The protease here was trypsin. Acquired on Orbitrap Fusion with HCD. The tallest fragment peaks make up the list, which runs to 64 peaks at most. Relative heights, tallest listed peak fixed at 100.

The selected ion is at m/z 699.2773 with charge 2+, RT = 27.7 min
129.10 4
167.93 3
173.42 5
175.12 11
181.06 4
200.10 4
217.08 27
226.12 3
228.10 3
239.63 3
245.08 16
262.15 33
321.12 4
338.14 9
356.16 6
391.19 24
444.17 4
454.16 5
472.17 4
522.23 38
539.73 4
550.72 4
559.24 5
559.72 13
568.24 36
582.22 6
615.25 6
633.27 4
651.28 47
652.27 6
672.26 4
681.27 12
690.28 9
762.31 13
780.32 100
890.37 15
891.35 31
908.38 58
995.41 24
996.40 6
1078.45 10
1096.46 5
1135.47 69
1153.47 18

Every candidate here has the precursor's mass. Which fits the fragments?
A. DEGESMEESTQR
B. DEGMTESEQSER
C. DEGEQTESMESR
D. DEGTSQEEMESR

D. Looking at matched b and y ions, we get 4 for A, 5 for B, 7 for C and 11 for D.

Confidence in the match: near certain, 99%
Peaks accounted for: y(1) +R (175.12); y(2) +S (262.15); y(3) +E (391.19); y(4) +M (522.23); y(5) +E (651.28); y(6) +E (780.32); y(7) +Q (908.38); y(8) +S (995.41); y(9) +T (1096.46); y(10) +G (1153.47); b(2) +DE (245.08); y(5)-H2O (633.27); y(6)-H2O (762.31); y(7)-H2O (890.37); y(7)-NH3 (891.35); y(9)-H2O (1078.45); y(9)-H2O^2 (539.73); y(10)-H2O (1135.47); y(10)-H2O^2 (568.24); b(5)-H2O (472.17); a(2) (217.08); precursor-H2O^2 (690.28)